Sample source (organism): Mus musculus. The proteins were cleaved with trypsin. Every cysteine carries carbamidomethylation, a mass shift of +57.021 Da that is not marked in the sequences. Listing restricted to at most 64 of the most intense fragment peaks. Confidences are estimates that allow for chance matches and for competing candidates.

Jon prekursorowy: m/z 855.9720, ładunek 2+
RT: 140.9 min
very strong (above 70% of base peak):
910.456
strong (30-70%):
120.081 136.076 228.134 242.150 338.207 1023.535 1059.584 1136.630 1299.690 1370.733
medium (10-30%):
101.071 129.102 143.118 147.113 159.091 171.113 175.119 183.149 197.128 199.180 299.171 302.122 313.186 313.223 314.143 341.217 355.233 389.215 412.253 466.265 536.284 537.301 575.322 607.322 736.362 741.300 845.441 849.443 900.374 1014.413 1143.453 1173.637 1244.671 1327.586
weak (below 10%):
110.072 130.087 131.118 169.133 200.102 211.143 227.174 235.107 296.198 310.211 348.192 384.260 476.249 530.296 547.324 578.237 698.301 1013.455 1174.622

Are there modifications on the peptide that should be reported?
No, none.

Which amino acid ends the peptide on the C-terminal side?
The residue is arginine (R).

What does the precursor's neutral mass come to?
The neutral mass is 1709.929 Da, from (m/z − 1.00728) × 2.

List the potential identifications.
* AVGLAYILPAAYFWR	0.99

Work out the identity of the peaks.
y(1) +R 175.12 | y(7) 910.46 | y(8) +L 1023.54 | y(9) +I 1136.63 | y(10) +Y 1299.69 | y(11) +A 1370.73 | b(2) +AV 171.11 | b(3) +G 228.13 | b(4) +L 341.22 | b(5) +A 412.25 | b(6) +Y 575.32 | a(2) 143.12 | a(4) 313.22 | a(5) 384.26 | a(6) 547.32 | internal LP-CO 183.15 | internal IL-CO 199.18 | internal LP 211.14 | internal IL 227.17 | internal AY 235.11 | internal GLA 242.15 | internal LAY 348.19 | imm. F 120.08 | imm. Y 136.08 | imm. W 159.09

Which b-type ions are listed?
b2, b3, b4, b5 and b6.

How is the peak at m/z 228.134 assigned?
m/z 228.134 is due to b(3), that is, the first 3 residues (AVG), charge 1+.